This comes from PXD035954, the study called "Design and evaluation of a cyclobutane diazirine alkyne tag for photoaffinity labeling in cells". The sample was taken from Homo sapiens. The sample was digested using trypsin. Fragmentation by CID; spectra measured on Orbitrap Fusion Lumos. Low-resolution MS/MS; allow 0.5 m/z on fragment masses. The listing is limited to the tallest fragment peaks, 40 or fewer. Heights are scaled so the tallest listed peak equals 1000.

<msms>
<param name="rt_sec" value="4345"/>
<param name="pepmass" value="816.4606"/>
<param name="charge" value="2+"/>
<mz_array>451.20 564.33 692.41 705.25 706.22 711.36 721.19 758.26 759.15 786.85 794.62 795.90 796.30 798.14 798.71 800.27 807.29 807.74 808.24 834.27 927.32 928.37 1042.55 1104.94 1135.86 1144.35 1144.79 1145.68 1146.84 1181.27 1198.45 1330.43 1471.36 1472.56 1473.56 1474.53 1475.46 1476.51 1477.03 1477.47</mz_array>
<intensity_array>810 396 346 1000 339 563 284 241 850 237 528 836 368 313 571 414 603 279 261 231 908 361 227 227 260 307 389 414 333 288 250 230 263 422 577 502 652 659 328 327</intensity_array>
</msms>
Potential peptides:
1. (tmtpro)-EGVDESFIK(tmtpro) - 0.99
Modified residues: a TMTpro tag on the N-terminus and a TMTpro tag on K9; Molecular formula: C61[13C]14H120N12[15N]4O23; Calculated mass: 1630.9063 Da; Explained intensity: 33%; Measured neutral mass: 1630.907 Da
What each peak is: y1 at 451.20; y2 at 564.33; b4 at 705.25; b4 M+1 at 706.22; y3 at 711.36; precursor-H2O(2+) at 807.29; b5 at 834.27; y5 at 927.32; y5 M+1 at 928.37; y6 at 1042.55; y8 at 1198.45